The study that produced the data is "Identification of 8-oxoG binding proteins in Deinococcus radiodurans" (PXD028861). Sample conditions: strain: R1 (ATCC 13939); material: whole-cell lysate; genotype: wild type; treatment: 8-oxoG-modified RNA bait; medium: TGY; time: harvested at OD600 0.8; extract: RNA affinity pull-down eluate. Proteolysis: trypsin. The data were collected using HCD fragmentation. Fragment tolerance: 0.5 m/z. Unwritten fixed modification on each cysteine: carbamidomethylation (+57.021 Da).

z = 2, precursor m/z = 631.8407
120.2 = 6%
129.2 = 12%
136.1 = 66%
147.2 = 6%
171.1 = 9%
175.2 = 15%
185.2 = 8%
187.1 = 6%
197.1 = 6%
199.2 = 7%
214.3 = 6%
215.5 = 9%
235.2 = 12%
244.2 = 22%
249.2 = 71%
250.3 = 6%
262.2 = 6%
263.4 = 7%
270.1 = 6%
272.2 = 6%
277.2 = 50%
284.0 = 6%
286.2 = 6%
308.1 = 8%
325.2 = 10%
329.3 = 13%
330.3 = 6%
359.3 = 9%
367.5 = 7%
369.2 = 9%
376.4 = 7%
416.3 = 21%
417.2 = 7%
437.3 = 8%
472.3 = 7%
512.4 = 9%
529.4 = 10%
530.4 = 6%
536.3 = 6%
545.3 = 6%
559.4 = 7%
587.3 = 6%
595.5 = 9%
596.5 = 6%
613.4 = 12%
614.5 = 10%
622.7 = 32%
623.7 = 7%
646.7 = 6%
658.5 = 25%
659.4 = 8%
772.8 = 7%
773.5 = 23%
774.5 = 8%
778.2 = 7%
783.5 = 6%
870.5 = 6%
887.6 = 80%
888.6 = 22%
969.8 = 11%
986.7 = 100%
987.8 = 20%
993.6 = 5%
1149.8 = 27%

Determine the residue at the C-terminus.
Arginine [R].

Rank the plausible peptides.
- IYVNDELGALR (very strong)

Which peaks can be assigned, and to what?
175.2 [y1]; 359.3 [y3]; 416.3 [y4]; 529.4 [y5]; 658.5 [y6]; 773.5 [y7]; 887.6 [y8]; 986.7 [y9]; 1149.8 [y10]; 277.2 [b2]; 376.4 [b3]; 512.4 [y5-NH3]; 870.5 [y8-NH3]; 472.3 [b4-H2O]; 587.3 [b5-H2O]; 249.2 [a2]; 622.7 [prec-H2O++]; 136.1 [imm(Y)]; 417.2 [y4 13C]; 659.4 [y6 13C]; 774.5 [y7 13C]; 888.6 [y8 13C]; 987.8 [y9 13C]

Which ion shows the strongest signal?
The peak at m/z 986.7 belongs to y9, i.e. the last 9 residues (VNDELGALR), charge 1+.

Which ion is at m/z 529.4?
At m/z 529.4 the ion is y5, which denotes the last 5 residues (LGALR), charge 1+.